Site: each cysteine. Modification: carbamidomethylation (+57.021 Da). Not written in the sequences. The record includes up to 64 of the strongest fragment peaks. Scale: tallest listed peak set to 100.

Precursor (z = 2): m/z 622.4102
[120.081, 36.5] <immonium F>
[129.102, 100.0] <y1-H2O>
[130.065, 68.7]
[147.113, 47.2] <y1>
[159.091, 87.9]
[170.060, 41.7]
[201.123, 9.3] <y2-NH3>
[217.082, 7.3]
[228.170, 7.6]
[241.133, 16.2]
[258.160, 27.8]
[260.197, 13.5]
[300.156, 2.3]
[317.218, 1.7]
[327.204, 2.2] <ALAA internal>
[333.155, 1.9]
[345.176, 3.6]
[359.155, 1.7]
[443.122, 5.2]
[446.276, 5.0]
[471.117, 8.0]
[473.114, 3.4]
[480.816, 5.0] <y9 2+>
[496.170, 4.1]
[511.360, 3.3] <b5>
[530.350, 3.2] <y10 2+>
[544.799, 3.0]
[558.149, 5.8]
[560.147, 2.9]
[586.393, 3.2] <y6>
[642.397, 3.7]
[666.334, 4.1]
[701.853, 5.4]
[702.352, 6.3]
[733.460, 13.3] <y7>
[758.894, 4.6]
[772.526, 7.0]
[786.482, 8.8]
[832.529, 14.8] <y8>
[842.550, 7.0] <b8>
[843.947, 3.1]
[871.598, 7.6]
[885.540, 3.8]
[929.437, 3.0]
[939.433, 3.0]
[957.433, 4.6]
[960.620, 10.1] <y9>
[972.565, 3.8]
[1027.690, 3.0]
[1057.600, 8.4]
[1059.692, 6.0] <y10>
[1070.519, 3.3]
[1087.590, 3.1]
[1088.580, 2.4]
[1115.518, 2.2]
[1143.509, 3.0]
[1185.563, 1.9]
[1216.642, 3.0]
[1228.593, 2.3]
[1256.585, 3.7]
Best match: AIVKVFLALAAK
Confidence in the match: 99%
Other contenders: n/a
Theoretical neutral mass: 1242.8064 Da
Precursor error: -0.4 ppm
Matched intensity: 38%
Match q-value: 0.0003
Taxon: Homo sapiens
Measured neutral mass: 1242.806 Da
Residues the ladder does not order: A1-I2, L7-A8, L9-A11

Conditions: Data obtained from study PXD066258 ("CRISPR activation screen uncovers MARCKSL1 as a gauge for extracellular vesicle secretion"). This one is from Homo sapiens. The proteins underwent trypsin digestion. Fragmentation technique: HCD.